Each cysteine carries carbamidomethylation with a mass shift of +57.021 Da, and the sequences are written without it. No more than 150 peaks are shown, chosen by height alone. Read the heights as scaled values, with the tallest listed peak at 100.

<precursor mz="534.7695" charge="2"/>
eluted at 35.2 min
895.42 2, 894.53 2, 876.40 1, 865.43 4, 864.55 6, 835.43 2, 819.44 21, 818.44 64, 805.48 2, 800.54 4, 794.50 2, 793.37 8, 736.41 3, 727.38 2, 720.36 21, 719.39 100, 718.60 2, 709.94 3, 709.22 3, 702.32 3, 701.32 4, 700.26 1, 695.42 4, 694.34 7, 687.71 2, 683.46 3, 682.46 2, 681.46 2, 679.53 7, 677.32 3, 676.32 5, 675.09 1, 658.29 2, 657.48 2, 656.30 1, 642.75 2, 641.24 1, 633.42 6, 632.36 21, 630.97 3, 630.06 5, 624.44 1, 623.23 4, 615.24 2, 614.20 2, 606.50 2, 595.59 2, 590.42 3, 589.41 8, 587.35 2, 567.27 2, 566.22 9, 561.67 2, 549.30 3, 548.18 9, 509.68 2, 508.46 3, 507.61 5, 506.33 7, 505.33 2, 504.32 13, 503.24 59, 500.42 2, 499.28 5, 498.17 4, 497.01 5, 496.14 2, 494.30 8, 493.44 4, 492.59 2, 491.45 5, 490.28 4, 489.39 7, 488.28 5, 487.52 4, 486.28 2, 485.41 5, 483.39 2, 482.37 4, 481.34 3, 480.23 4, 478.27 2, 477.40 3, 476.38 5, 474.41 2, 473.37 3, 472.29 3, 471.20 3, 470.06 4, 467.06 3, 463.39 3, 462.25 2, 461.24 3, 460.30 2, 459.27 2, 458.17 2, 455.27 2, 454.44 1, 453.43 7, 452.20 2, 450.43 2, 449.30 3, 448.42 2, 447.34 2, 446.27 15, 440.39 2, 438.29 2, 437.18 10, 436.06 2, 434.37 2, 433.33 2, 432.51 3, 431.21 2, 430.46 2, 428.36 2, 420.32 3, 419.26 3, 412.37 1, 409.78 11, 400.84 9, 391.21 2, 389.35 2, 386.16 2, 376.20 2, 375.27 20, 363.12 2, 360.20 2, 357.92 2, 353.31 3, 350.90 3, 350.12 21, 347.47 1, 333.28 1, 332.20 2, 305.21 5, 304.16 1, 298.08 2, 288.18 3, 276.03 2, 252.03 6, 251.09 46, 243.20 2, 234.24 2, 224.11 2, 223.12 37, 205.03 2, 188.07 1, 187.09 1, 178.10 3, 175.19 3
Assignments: 175.19 is y1, 223.12 is a2, 251.09 is b2, 288.18 is y2, 350.12 is b3, 375.27 is y3, 376.20 is y3 isotope, 400.84 is y8-H2O++, 409.78 is y8++, 419.26 is b4-H2O, 437.18 is b4, 438.29 is b4 isotope, 446.27 is y4, 447.34 is y4 isotope, 503.24 is y5, 504.32 is y5 isotope, 548.18 is b5-H2O, 549.30 is b5-H2O isotope, 566.22 is b5, 567.27 is b5 isotope, 623.23 is b6, 632.36 is y6, 633.42 is y6 isotope, 676.32 is b7-H2O, 694.34 is b7, 695.42 is b7 isotope, 701.32 is y7-H2O, 719.39 is y7, 720.36 is y7 isotope, 818.44 is y8, 819.44 is y8 isotope
Proposed peptides:
#1 SYVSEGASLR [99%]
Mods: none; Elemental formula: C45H73N13O17; Calculated monoisotopic mass: 1067.5247 Da; Mass error: -0.3 ppm; Bonds covered: 8 of 9; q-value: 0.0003; Protein match: RRM domain-containing protein (TCDM_01744, V5BNU6); Protein positions: 108-117; Species: Trypanosoma cruzi; Observed mass: 1067.524 Da

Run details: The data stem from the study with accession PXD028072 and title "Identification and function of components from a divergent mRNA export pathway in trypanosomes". Sample: Trypanosoma cruzi Dm28c. Sample details: strain: Dm28c; treatment: pull-down bait TcSub2. Proteins were digested with trypsin. Measured on LTQ Orbitrap XL ETD. Fragment tolerance: 0.5 m/z.